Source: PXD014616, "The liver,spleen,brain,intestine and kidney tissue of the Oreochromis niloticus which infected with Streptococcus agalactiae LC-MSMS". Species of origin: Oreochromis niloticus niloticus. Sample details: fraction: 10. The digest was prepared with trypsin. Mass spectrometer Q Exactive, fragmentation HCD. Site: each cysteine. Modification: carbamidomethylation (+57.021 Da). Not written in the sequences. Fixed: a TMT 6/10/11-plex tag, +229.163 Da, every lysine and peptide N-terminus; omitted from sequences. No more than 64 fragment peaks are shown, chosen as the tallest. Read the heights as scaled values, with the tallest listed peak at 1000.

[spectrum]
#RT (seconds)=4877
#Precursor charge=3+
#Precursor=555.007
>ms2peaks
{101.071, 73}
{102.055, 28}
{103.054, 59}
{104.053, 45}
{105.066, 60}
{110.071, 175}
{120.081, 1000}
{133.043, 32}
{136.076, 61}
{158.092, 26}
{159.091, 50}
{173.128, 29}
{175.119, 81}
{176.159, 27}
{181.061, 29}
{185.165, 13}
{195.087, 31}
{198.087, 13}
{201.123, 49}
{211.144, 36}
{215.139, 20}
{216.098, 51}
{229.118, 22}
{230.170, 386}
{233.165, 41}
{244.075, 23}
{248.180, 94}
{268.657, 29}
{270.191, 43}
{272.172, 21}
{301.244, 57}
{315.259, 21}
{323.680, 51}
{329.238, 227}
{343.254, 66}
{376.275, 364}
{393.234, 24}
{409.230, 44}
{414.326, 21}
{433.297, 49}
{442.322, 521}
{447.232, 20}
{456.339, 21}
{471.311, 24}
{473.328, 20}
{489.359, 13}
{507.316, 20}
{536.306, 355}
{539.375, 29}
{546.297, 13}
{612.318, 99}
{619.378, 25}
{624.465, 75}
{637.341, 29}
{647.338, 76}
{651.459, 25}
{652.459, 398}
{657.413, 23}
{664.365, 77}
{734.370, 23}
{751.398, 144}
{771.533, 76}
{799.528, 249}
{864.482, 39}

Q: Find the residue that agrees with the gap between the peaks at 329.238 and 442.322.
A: Observed difference: 113.084. Matching residue: leucine or isoleucine (L/I). Residue mass: 113.084.

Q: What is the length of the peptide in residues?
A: The peptide is 10 residues long.

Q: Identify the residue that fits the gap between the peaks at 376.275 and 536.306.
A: Delta = 160.031; match: cysteine (C) with carbamidomethylation (residue mass 160.031).

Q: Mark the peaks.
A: y(1) +K 376.275, y(2) +C 536.306, y(2)²⁺ 268.657, y(3) +Q 664.365, y(4) +S 751.398, y(5) +L 864.482, b(1) +V 329.238, b(2) +I 442.322, b(3) +P 539.375, b(4) +L 652.459, b(5) +F 799.528, y(3)-NH3 647.338, y(4)-NH3 734.370, a(1) 301.244, a(2) 414.326, a(4) 624.465, a(5) 771.533, LS-CO internal 173.128, SQ-H2O internal 198.087, LS internal 201.123, IP internal 211.144, SQ internal 216.098, immonium Q 101.071, immonium F 120.081, immonium C(cam) 133.043, cleaved tag 230.170

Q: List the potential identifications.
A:
1. VIPLFLSQCK (very strong, 99%)

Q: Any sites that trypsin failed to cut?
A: There are none.

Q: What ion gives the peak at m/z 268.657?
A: The peak at m/z 268.657 comes from y(2)²⁺, that is, the last 2 residues (CK), charge 2+.

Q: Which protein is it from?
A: Alcohol dehydrogenase 8b (LOC100702802, A0A669AY10), residues 91 to 100.